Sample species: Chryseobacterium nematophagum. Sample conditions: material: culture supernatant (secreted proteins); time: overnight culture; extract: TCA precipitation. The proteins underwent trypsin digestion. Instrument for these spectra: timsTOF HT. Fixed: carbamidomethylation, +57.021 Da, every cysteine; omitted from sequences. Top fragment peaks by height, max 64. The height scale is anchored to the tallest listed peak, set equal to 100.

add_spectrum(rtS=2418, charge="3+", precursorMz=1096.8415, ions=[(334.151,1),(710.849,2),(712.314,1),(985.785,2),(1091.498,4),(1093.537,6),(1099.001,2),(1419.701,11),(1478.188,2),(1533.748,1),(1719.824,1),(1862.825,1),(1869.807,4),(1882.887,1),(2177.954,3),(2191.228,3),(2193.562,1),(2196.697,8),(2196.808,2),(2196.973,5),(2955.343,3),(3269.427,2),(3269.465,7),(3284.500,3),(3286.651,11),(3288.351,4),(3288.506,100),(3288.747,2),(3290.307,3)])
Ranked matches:
* FWPAEQYHQGYYNANPTQPYCSSVVGPK	possible, 60%
Peak assignments: 334.151 [b2]; 985.785 [y26+++]; 1093.537 [y10]; 1419.701 [y13]; 1478.188 [y26++]; 1533.748 [y14]; 1869.807 [b15]; 2177.954 [b18-H2O]; 2955.343 [y26]; 3288.506 [p]